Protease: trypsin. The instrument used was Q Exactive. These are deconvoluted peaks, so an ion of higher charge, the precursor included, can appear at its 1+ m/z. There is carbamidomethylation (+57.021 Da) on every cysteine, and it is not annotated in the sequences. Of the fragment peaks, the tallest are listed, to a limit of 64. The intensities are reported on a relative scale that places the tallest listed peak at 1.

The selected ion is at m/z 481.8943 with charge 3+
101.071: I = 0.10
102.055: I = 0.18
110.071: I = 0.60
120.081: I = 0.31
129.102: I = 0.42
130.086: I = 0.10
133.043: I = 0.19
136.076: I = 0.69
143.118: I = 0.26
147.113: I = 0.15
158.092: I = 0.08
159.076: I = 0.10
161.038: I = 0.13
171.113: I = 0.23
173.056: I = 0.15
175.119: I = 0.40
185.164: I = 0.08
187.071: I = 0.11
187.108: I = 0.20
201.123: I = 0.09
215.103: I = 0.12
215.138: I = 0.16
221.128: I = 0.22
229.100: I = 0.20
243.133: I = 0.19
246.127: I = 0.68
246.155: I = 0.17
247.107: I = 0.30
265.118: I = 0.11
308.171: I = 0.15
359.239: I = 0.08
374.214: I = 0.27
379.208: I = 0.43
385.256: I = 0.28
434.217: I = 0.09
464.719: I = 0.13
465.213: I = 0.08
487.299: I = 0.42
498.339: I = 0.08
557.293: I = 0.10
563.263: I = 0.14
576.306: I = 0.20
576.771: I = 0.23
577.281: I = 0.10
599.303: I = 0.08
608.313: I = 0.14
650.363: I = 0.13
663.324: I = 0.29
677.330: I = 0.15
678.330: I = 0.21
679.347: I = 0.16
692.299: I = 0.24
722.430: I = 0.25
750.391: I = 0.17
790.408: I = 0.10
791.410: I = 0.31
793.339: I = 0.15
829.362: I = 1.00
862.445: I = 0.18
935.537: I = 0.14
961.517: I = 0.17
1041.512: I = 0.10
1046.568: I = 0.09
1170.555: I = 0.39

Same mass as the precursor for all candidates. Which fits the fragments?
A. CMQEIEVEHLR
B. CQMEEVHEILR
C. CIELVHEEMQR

C fits best. A count of matched b and y ions gives 1 for A, 1 for B and 8 for C.

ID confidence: 0.99
Fragment ions: 101.071 imm(Q), 102.055 imm(E), 110.071 imm(H), 133.043 a1, 158.092 y1-NH3, 175.119 y1, 246.127 a2, 434.217 y3, 464.719 y7^2, 563.263 y4, 576.771 y9-H2O^2, 692.299 y5, 829.362 y6, 1041.512 y8, 1170.555 y9